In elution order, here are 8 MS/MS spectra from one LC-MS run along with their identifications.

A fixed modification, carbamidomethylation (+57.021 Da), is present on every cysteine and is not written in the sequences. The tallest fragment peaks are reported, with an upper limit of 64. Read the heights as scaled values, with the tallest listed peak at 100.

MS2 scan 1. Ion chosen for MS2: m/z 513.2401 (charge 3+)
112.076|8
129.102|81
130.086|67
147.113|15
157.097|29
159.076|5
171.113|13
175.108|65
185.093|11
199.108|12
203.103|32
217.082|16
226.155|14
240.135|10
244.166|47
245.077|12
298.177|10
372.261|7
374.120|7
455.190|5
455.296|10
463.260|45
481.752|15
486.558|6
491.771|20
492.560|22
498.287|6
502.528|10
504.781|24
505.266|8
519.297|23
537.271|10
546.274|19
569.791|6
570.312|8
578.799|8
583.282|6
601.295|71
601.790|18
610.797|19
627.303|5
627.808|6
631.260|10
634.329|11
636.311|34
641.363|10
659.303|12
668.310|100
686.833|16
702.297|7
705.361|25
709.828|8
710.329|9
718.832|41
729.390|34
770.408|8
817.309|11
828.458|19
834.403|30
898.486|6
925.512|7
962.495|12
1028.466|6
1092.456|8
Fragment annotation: 147.113 -> y_1 +K, 244.166 -> y_2 +P, 372.261 -> y_3 +K, 519.297 -> y_4 +M(ox), 634.329 -> y_5 +D, 705.361 -> y_6 +A, 834.403 -> y_7 +E, 962.495 -> y_8 +K, 481.752 -> y_8++, 546.274 -> y_9++ +E, 610.797 -> y_10++ +E, 668.310 -> y_11++ +D, 718.832 -> y_12++ +T, 203.103 -> b_2 +TT, 129.102 -> y_1-H2O, 130.086 -> y_1-NH3, 226.155 -> y_2-H2O, 455.296 -> y_4-CH4SO, 641.363 -> y_6-CH4SO, 770.408 -> y_7-CH4SO, 537.271 -> y_9-H2O++, 578.799 -> y_10-CH4SO++, 601.790 -> y_10-H2O++, 636.311 -> y_11-CH4SO++, 659.303 -> y_11-H2O++, 686.833 -> y_12-CH4SO++, 709.828 -> y_12-H2O++, 185.093 -> b_2-H2O, 175.108 -> a_2, 217.082 -> int(TD), 245.077 -> int(DE), 374.120 -> int(DEE), 710.329 -> y_12-H2O++ M+1
Call: TTDEEKEADM(ox)KPK (0.99)
Elemental formula: C62H104N16O27S
Share of listed intensity explained: 65%
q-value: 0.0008

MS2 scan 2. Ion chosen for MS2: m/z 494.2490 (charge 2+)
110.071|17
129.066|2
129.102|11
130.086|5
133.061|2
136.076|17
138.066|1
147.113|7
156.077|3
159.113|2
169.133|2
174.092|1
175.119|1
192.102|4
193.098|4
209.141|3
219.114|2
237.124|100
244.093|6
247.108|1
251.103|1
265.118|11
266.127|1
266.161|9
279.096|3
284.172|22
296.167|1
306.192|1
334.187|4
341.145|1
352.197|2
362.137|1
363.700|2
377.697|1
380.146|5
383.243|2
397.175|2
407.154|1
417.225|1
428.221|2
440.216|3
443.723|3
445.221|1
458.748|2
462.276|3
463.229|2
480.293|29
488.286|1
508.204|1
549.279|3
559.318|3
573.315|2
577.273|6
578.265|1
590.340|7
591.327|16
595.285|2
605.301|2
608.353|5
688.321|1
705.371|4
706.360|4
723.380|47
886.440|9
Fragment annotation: 147.113 -> y_1 +K, 284.172 -> y_2 +H, 383.243 -> y_3 +V, 480.293 -> y_4 +P, 608.353 -> y_5 +Q, 723.380 -> y_6 +D, 886.440 -> y_7 +Y, 443.723 -> y_7++, 265.118 -> b_2 +TY, 380.146 -> b_3 +D, 508.204 -> b_4 +Q, 129.102 -> y_1-H2O, 130.086 -> y_1-NH3, 266.161 -> y_2-H2O, 591.327 -> y_5-NH3, 296.167 -> y_5-NH3++, 705.371 -> y_6-H2O, 247.108 -> b_2-H2O, 362.137 -> b_3-H2O, 237.124 -> a_2, 244.093 -> int(DQ), 251.103 -> int(YD-CO), 279.096 -> int(YD), 334.187 -> int(PVH), 341.145 -> int(DQP), 407.154 -> int(YDQ), 440.216 -> int(DQPV), 110.071 -> Imm-H, 136.076 -> Imm-Y
Call: TYDQPVHK (0.99)
Elemental formula: C44H66N12O14
Share of listed intensity explained: 81%
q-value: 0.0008

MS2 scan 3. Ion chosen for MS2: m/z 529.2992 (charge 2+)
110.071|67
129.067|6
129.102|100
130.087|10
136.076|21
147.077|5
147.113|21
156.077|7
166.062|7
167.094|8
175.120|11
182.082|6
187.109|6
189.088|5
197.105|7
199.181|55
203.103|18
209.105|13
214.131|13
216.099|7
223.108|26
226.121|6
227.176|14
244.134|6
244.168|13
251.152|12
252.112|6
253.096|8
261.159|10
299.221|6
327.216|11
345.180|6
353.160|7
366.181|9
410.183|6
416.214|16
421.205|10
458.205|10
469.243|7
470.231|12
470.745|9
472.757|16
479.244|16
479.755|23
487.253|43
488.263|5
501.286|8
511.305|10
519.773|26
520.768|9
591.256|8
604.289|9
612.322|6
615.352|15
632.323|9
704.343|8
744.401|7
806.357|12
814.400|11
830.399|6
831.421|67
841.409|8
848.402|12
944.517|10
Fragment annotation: 147.113 -> y_1 +K, 261.159 -> y_2 +N, 487.253 -> y_4 +PE, 244.134 -> y_4++, 615.352 -> y_5 +K, 744.401 -> y_6 +E, 831.421 -> y_7 +S, 416.214 -> y_7++, 944.517 -> y_8 +L, 472.757 -> y_8++, 227.176 -> b_2 +LL, 129.102 -> y_1-H2O, 130.087 -> y_1-NH3, 469.243 -> y_4-H2O, 470.231 -> y_4-NH3, 814.400 -> y_7-NH3, 199.181 -> a_2, 345.180 -> int(SEK)
Call: LLSEKPENK (0.99)
Elemental formula: C46H80N12O16
Share of listed intensity explained: 45%
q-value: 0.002

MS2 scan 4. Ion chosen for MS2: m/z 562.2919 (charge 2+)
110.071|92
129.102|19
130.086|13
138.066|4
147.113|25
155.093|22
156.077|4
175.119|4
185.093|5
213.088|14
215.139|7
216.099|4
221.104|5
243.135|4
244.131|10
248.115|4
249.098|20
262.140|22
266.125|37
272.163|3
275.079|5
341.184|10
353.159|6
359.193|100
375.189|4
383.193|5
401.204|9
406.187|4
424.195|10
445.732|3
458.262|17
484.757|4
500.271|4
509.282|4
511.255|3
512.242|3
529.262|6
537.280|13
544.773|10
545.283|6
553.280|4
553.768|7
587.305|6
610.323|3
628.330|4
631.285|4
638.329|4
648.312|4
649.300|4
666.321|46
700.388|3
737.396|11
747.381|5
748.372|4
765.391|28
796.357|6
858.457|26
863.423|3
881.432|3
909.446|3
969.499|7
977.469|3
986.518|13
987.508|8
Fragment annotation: 147.113 -> y_1 +K, 262.140 -> y_2 +D, 359.193 -> y_3 +P, 458.262 -> y_4 +V, 587.305 -> y_5 +E, 700.388 -> y_6 +I, 858.457 -> y_8 +SA, 986.518 -> y_9 +Q, 266.125 -> b_2 +HQ, 353.159 -> b_3 +S, 424.195 -> b_4 +A, 537.280 -> b_5 +I, 666.321 -> b_6 +E, 765.391 -> b_7 +V, 977.469 -> b_9 +PD, 129.102 -> y_1-H2O, 130.086 -> y_1-NH3, 244.131 -> y_2-H2O, 341.184 -> y_3-H2O, 969.499 -> y_9-NH3, 484.757 -> y_9-H2O++, 248.115 -> b_2-H2O, 249.098 -> b_2-NH3, 406.187 -> b_4-H2O, 648.312 -> b_6-H2O, 649.300 -> b_6-NH3, 747.381 -> b_7-H2O, 509.282 -> a_5, 638.329 -> a_6, 737.396 -> a_7, 185.093 -> int(PD-CO), 213.088 -> int(PD), 215.139 -> int(IE-CO), 216.099 -> int(QS), 243.135 -> int(IE), 272.163 -> int(SAI), 401.204 -> int(SAIE), 110.071 -> Imm-H
Call: HQSAIEVPDK (0.99)
Elemental formula: C48H78N14O17
Share of listed intensity explained: 82%
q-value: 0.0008

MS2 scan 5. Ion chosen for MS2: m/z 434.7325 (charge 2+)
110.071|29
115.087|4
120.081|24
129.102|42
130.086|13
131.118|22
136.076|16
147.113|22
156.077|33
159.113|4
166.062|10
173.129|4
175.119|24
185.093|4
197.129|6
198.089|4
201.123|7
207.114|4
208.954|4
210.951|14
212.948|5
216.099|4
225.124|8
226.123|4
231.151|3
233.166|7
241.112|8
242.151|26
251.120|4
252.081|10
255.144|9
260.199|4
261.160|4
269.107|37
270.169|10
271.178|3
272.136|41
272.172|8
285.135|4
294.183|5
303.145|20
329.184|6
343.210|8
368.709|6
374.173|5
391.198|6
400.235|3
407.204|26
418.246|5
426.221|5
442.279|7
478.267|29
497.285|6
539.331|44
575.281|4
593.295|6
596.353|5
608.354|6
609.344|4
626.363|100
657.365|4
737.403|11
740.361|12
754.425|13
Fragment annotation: 147.113 -> y_1 +K, 294.183 -> y_2 +F, 478.267 -> y_4 +PS, 593.295 -> y_5 +D, 740.361 -> y_6 +F, 391.198 -> b_3 +KFD, 575.281 -> b_5 +PS, 129.102 -> y_1-H2O, 130.086 -> y_1-NH3, 374.173 -> b_3-NH3, 426.221 -> p-NH3++, 120.081 -> Imm-F
Call: KFDPSFK (0.98)
Elemental formula: C42H61N9O11
Share of listed intensity explained: 21%
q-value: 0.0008

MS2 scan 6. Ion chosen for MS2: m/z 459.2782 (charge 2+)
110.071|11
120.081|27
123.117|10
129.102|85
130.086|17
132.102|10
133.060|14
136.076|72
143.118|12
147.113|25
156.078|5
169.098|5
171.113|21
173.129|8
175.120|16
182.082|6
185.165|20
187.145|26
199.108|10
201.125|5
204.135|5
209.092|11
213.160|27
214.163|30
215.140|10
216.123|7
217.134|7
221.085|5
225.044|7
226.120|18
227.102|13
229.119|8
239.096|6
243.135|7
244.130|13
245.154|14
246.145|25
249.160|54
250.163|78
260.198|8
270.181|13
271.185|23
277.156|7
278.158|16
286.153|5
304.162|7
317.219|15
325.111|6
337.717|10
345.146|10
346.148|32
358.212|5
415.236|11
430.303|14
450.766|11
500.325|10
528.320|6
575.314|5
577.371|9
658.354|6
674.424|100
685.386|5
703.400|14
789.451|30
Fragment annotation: 147.113 -> y_1 +K, 260.198 -> y_2 +L, 317.219 -> y_3 +G, 430.303 -> y_4 +L, 577.371 -> y_5 +F, 674.424 -> y_6 +P, 337.717 -> y_6++, 789.451 -> y_7 +D, 244.130 -> b_2 +KD, 658.354 -> b_6, 129.102 -> y_1-H2O, 130.086 -> y_1-NH3, 226.120 -> b_2-H2O, 227.102 -> b_2-NH3, 450.766 -> p-NH3++, 358.212 -> int(PFL), 415.236 -> int(PFLG), 528.320 -> int(PFLGL), 120.081 -> Imm-F
Call: KDPFLGLK (0.99)
Elemental formula: C44H72N10O11
Share of listed intensity explained: 37%
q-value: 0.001

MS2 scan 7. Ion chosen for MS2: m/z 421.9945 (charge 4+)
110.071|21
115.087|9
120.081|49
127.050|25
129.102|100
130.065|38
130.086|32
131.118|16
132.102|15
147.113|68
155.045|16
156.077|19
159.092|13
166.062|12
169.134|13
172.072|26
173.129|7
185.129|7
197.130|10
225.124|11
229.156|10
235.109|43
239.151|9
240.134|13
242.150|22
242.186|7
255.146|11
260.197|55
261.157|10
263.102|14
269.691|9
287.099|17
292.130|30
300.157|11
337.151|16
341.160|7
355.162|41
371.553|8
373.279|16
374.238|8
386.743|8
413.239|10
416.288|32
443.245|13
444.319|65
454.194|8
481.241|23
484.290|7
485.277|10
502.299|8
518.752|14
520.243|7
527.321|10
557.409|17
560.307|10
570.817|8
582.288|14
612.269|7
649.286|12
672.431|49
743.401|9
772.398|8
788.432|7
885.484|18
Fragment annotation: 147.113 -> y_1 +K, 260.197 -> y_2 +L, 416.288 -> y_4 +GV, 788.432 -> y_7 +GWE, 885.484 -> y_8 +P, 443.245 -> y_8++, 560.307 -> y_10++ +PH, 242.150 -> b_2 +LQ, 570.817 -> b_10++, 129.102 -> y_1-H2O, 130.086 -> y_1-NH3, 242.186 -> y_2-H2O, 527.321 -> y_5-H2O, 225.124 -> b_2-NH3, 341.160 -> int(PGW), 110.071 -> Imm-H, 159.092 -> Imm-W
Call: LQKPVPHPGWEGVLK (0.99)
Elemental formula: C80H125N21O19
Share of listed intensity explained: 35%
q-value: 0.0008

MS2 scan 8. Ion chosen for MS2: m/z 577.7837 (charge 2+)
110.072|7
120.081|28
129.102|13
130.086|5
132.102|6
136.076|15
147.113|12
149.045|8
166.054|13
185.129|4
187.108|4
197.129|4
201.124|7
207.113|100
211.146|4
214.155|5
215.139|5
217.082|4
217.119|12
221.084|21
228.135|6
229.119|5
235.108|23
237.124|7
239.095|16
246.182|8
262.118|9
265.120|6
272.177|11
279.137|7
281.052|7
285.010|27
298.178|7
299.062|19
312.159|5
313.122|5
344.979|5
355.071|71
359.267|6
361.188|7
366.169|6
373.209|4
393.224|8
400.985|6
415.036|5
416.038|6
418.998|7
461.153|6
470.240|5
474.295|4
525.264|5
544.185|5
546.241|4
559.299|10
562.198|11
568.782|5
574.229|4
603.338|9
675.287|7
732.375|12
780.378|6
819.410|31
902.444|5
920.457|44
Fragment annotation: 147.113 -> y_1 +K, 246.182 -> y_2 +V, 359.267 -> y_3 +I, 474.295 -> y_4 +D, 603.338 -> y_5 +E, 732.375 -> y_6 +E, 819.410 -> y_7 +S, 920.457 -> y_8 +T, 235.108 -> b_2 +SF, 129.102 -> y_1-H2O, 130.086 -> y_1-NH3, 902.444 -> y_8-H2O, 525.264 -> y_9-H2O++, 207.113 -> a_2, 568.782 -> p-H2O++, 461.153 -> int(SEED), 120.081 -> Imm-F
Call: SFTSEEDIVK (0.99)
Elemental formula: C50H79N11O20
Share of listed intensity explained: 42%
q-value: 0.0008

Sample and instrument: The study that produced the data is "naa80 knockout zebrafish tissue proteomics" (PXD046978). The sample material stems from Danio rerio. Zebrafish carrying CRISPR knockout alleles of naa80, the actin N-terminal acetyltransferase, were used to test whether Naa80 acetylates actins in vivo. Skeletal muscle, heart and gut from wild-type, heterozygous and homozygous (two allele) adult fish were analysed by shotgun proteomics to read actin N-terminal acetylation status. Tissue lysis in NP-40 buffer, reduction/alkylation, protein aggregation capture on magnetic beads, trypsin/LysC digestion, C18 desalting; nanoLC 50 cm C18, 195 min gradient, Orbitrap Exploris 480 DDA Top15 HCD. Experimental condition: material: gut; genotype: wild type. Proteins were subjected to digestion with trypsin. Instrument: Orbitrap Exploris 480; fragmentation: HCD.